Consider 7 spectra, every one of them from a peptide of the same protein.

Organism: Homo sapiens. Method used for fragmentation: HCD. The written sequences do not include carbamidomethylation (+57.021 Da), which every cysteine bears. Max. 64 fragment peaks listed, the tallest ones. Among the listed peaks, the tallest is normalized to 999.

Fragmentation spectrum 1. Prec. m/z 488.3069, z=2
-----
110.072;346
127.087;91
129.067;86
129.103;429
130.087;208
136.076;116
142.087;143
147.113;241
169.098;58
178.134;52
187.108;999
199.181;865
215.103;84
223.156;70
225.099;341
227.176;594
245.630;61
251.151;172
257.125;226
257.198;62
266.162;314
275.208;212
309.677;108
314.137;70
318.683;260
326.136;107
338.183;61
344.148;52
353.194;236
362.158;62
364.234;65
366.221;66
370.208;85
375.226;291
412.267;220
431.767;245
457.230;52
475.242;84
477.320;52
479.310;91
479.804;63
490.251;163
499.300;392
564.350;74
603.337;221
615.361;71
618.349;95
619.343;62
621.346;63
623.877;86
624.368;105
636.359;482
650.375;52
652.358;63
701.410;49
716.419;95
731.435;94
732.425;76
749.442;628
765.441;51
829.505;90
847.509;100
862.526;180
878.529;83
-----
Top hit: ILLHSHKK (very strong)
Annotation: 110.072 immonium H | 129.103 y1-18 | 130.087 y1-17 | 147.113 y1 | 199.181 a2 | 223.156 internal LH-28 | 225.099 internal HS | 227.176 b2 | 251.151 internal LH | 257.198 y2-18 | 266.162 internal HK | 275.208 y2 | 309.677 y5-18(2+) | 318.683 y5(2+) | 338.183 internal LHS | 344.148 internal HSH-18 | 353.194 internal SHK | 362.158 internal HSH | 364.234 internal LLH | 366.221 y6-18(2+) | 375.226 y6(2+) | 412.267 y3 | 431.767 y7(2+) | 475.242 internal LHSH | 477.320 b4 | 490.251 internal HSHK | 499.300 y4 | 564.350 b5 | 618.349 y5-18 | 636.359 y5 | 701.410 b6 | 731.435 y6-18 | 749.442 y6 | 829.505 b7 | 862.526 y7

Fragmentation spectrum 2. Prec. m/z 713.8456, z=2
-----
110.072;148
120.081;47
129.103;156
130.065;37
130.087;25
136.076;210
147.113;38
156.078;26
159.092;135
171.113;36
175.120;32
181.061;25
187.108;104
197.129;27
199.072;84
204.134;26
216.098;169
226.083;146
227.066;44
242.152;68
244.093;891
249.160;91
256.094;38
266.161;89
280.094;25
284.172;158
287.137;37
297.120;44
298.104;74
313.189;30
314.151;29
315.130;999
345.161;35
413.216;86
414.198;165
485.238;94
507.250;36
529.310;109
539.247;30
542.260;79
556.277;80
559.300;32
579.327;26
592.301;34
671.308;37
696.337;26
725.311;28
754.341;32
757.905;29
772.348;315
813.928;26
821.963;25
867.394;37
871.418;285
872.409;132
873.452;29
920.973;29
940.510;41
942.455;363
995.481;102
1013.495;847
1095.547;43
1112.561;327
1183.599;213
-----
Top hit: NEAVAAVTEEEHK (very strong)
Annotation: 110.072 immonium H | 129.103 y1-18 | 130.087 y1-17 | 147.113 y1 | 171.113 internal AV | 216.098 a2 | 226.083 b2-18 | 227.066 b2-17 | 242.152 internal AVA | 244.093 b2 | 266.161 y2-18 | 284.172 y2 | 287.137 a3 | 297.120 b3-18 | 298.104 b3-17 | 313.189 internal AVAA | 315.130 b3 | 413.216 y3 | 414.198 b4 | 485.238 b5 | 507.250 y9(2+) | 539.247 b6-17 | 542.260 y4 | 556.277 b6 | 592.301 y11(2+) | 671.308 y5 | 754.341 y6-18 | 772.348 y6 | 871.418 y7 | 942.455 y8 | 995.481 y9-18 | 1013.495 y9 | 1112.561 y10 | 1183.599 y11

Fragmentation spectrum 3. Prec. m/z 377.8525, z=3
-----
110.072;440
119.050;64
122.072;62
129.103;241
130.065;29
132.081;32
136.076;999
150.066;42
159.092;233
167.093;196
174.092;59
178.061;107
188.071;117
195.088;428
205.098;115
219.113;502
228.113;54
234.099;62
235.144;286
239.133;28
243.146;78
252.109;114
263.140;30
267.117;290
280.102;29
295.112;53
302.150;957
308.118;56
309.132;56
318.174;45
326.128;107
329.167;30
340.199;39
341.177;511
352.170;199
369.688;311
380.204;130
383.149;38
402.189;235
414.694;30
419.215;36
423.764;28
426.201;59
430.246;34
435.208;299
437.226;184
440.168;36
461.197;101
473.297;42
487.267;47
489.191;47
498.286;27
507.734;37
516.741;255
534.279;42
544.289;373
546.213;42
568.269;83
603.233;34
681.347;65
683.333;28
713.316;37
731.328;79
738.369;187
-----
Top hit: VYMGHGGKPW (very strong)
Annotation: 110.072 immonium H | 136.076 immonium Y | 159.092 immonium W | 167.093 internal GH-28 | 195.088 internal GH | 205.098 y1 | 235.144 a2 | 243.146 internal GGK | 252.109 internal GHG | 263.140 b2 | 267.117 internal YM-28 | 295.112 internal YM | 302.150 y2 | 309.132 internal GHGG | 326.128 internal MGH | 340.199 internal GGKP | 341.177 y6(2+) | 369.688 y7(2+) | 380.204 internal HGGK | 383.149 internal MGHG | 430.246 y3 | 435.208 y8(2+) | 487.267 y4 | 489.191 internal YMGH | 516.741 y9(2+) | 544.289 y5 | 681.347 y6 | 738.369 y7

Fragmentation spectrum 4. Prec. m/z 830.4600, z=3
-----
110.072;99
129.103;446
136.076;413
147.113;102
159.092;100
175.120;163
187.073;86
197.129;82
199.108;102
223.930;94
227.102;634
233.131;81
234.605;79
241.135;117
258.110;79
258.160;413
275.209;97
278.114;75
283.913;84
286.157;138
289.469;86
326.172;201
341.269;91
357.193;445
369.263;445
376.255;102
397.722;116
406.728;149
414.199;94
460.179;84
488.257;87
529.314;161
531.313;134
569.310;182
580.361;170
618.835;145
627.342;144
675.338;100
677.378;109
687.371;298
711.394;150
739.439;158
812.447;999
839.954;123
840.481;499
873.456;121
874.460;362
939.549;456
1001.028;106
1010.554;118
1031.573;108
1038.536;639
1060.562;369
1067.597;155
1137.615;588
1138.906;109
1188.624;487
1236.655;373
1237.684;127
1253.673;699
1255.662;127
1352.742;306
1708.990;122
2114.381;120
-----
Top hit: RLVPNMTPEVVGEQVTSYLTKK (strong)
Annotation: 129.103 y1-18 | 136.076 immonium Y | 147.113 y1 | 187.073 internal GE | 197.129 internal VP | 199.108 internal TP | 227.102 internal PE | 258.110 internal EQ | 275.209 y2 | 326.172 internal PEV | 341.269 a3 | 369.263 b3 | 376.255 y3 | 397.722 b7-18(2+) | 406.728 b7(2+) | 414.199 internal VGEQ | 569.310 b10(2+) | 580.361 b5 | 618.835 b11(2+) | 627.342 y11(2+) | 711.394 b6 | 739.439 y6 | 812.447 b7 | 840.481 y7 | 939.549 y8 | 1001.028 b18(2+) | 1010.554 a9 | 1038.536 b9 | 1067.597 y9 | 1137.615 b10 | 1236.655 b11 | 1253.673 y11 | 1352.742 y12

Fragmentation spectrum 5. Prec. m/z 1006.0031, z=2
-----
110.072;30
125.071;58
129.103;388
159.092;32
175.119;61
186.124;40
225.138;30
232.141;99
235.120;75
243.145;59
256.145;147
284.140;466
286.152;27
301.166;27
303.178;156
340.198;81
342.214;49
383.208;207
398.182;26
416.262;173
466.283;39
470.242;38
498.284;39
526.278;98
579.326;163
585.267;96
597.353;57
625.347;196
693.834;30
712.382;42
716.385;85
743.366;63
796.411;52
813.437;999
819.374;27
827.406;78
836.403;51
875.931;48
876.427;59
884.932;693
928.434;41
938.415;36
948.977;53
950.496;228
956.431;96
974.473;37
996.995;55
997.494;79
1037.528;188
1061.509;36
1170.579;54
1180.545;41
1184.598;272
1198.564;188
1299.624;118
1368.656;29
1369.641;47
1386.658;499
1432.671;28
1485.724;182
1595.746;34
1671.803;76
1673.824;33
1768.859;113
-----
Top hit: GGKPWVSDFSHPHYLAGR (very strong)
Annotation: 110.072 immonium H | 159.092 immonium W | 175.119 y1 | 186.124 internal GK | 225.138 b3-18 | 232.141 y2 | 235.120 internal HP | 243.145 b3 | 256.145 internal PW-28 | 284.140 internal PW | 286.152 y3-17 | 303.178 y3 | 340.198 b4 | 383.208 internal PWV | 398.182 internal PHY | 416.262 y4 | 470.242 internal PWVS | 498.284 a5 | 526.278 b5 | 579.326 y5 | 585.267 internal PWVSD | 597.353 a6 | 625.347 b6 | 693.834 y12(2+) | 712.382 b7 | 716.385 y6 | 743.366 y13(2+) | 796.411 y7-17 | 813.437 y7 | 827.406 b8 | 836.403 y14(2+) | 875.931 y15-18(2+) | 876.427 y15-17(2+) | 884.932 y15(2+) | 948.977 y16(2+) | 950.496 y8 | 974.473 b9 | 996.995 p-18(2+) | 997.494 p-17(2+) | 1037.528 y9 | 1061.509 b10 | 1180.545 b11-18 | 1184.598 y10 | 1198.564 b11 | 1299.624 y11 | 1368.656 y12-18 | 1369.641 y12-17 | 1386.658 y12 | 1432.671 b13 | 1485.724 y13 | 1595.746 b14 | 1671.803 y14 | 1768.859 y15

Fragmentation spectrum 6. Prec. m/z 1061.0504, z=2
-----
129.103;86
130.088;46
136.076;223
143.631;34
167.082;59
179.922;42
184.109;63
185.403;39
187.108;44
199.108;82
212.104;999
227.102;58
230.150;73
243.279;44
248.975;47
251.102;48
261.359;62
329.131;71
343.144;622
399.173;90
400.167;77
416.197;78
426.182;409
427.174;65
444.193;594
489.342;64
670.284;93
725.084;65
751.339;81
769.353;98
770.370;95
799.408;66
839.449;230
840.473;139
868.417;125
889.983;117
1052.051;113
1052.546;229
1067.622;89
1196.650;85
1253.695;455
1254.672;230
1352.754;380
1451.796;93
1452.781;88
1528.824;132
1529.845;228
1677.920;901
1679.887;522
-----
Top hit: PNMTPEVVGEQVTSYLTKK (very strong)
Annotation: 129.103 y1-18 | 130.088 y1-17 | 136.076 immonium Y | 184.109 a2 | 199.108 internal TP | 212.104 b2 | 227.102 internal PE | 230.150 internal TK | 251.102 internal SY | 343.144 b3 | 416.197 a4 | 426.182 b4-18 | 444.193 b4 | 489.342 y4 | 670.284 b6 | 751.339 b7-18 | 769.353 b7 | 839.449 y15(2+) | 840.473 y7 | 868.417 b8 | 889.983 y16(2+) | 1052.051 p-18(2+) | 1052.546 p-17(2+) | 1067.622 y9 | 1196.650 y10 | 1253.695 y11 | 1352.754 y12 | 1451.796 y13 | 1677.920 y15

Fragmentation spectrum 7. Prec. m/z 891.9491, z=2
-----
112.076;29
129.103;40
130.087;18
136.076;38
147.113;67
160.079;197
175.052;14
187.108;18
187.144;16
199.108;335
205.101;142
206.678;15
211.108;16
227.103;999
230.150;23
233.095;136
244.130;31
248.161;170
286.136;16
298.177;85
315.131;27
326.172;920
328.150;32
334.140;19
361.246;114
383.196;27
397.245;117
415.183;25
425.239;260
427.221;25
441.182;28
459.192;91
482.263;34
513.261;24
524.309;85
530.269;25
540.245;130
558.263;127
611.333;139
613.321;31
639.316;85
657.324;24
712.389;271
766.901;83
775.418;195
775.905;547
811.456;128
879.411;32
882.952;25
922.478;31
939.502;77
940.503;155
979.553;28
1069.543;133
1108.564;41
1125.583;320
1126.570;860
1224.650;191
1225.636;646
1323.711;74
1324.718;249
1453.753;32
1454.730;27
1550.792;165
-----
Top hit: MTPEVVGEQ[+0.9840]VTSYLTK (very strong)
Annotation: 129.103 y1-18 | 130.087 y1-17 | 136.076 immonium Y | 147.113 y1 | 199.108 internal TP | 205.101 a2 | 227.103 internal PE | 230.150 y2-18 | 233.095 b2 | 248.161 y2 | 326.172 internal PEV | 328.150 internal TPE | 361.246 y3 | 415.183 internal VGEQ[+0.9840] | 425.239 internal PEVV | 427.221 internal TPEV | 441.182 b4-18 | 459.192 b4 | 482.263 internal PEVVG | 524.309 y4 | 530.269 a5 | 540.245 b5-18 | 558.263 b5 | 611.333 y5 | 613.321 y11(2+) | 639.316 b6-18 | 657.324 b6 | 712.389 y6 | 766.901 y14-18(2+) | 775.905 y14(2+) | 811.456 y7 | 882.952 p-18(2+) | 922.478 y8-18 | 940.503 y8 | 1069.543 y9 | 1108.564 y10-18 | 1126.570 y10 | 1225.636 y11 | 1324.718 y12 | 1453.753 y13 | 1550.792 y14

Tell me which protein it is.
Cytosolic non-specific dipeptidase (CNDP2, Q96KP4).

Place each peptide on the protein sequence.
NEAVAAVTEEEHK (263-275), ILLHSHKK (295-302), RLVPNMTPEVVGEQVTSYLTKK (343-364), PNMTPEVVGEQVTSYLTKK (346-364), MTPEVVGEQVTSYLTK (348-363), VYMGHGGKPW (376-385), GGKPWVSDFSHPHYLAGR (381-398).

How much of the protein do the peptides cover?
14% of the protein: 66 of 475 residues.